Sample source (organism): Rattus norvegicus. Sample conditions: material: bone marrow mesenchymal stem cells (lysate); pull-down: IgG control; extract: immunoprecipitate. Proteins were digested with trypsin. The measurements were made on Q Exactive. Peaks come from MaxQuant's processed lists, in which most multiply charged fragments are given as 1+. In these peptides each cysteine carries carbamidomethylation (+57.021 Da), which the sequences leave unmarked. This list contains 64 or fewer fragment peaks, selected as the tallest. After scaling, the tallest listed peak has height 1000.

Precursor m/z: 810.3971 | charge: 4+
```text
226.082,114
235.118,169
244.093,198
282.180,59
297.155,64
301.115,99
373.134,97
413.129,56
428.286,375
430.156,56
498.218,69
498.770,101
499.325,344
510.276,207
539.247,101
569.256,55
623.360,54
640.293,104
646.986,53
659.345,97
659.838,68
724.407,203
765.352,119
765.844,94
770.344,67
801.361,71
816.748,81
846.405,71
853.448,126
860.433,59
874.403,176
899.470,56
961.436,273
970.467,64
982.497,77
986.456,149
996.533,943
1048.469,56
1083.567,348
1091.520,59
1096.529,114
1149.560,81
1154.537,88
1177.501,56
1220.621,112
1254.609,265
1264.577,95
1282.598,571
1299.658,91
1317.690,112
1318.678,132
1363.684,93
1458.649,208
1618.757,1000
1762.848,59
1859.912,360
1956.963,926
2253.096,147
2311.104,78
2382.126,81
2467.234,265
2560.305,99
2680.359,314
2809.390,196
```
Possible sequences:
1. GENEETLGRPAQPPSAGETPHSPGVEDAPIAK, 0.99
Formula: C137H216N40O51 | Theoretical neutral mass: 3237.5538 Da | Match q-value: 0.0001 | From protein: LIM domain and actin-binding protein 1 (Lima1, F1LR10) | Protein positions: 467-498 | Organism: Rattus norvegicus
Annotated peaks: y_4 (428.286), y_5 (499.325), y_9 (899.470), y_10 (996.533), y_10²⁺ (498.770), y_11 (1083.567), y_12 (1220.621), y_13 (1317.690), y_13²⁺ (659.345), y_18 (1762.848), y_19 (1859.912), y_20 (1956.963), y_23 (2253.096), y_26³⁺ (860.433), y_27 (2680.359), y_28 (2809.390), b_3 (301.115), b_4 (430.156), b_9 (986.456), b_11 (1154.537), b_12 (1282.598), b_17²⁺ (846.405), b_19²⁺ (961.436), y_13-H2O (1299.658), y_20-NH3²⁺ (970.467), b_4-NH3 (413.129), b_11-NH3²⁺ (569.256), b_12-H2O (1264.577), a_12 (1254.609), internal EN-H2O (226.082), internal PH (235.118), internal EN (244.093), internal API (282.180), internal PAQ (297.155), internal ENE (373.134), internal PGVED (498.218), internal PPSAGE (539.247)